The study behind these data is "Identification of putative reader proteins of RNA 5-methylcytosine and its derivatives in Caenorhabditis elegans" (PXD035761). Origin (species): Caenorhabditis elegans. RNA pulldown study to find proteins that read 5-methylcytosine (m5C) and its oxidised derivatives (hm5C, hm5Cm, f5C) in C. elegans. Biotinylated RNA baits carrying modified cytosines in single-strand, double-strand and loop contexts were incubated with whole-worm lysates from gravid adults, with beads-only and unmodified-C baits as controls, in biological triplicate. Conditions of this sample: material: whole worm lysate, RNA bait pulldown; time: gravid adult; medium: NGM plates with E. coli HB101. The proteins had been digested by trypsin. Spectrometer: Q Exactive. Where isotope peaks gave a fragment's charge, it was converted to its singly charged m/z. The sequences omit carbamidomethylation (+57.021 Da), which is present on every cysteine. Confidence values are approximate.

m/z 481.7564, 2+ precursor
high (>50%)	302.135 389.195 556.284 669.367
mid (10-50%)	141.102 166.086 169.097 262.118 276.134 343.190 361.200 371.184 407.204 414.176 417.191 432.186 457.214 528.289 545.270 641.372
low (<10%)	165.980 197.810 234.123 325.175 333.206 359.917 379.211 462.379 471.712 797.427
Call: S[+27.9949]RGQVIQF
How sure: weak
Not ruled out: [+27.9949]-SRGQVIQF, very weak
Source protein: Large ribosomal subunit protein eL42 (rpl-36A, P48166) | Position in protein: 98-105 | Protein's organism: Caenorhabditis elegans | Precursor neutral mass: 961.498 Da
Fragment annotation (best match): 556.284 (b5), 669.367 (b6), 641.372 (a6), 528.289 (a5), 166.086 (y1), 276.134 (y2-H2O), 457.214 (b4), 797.427 (b7)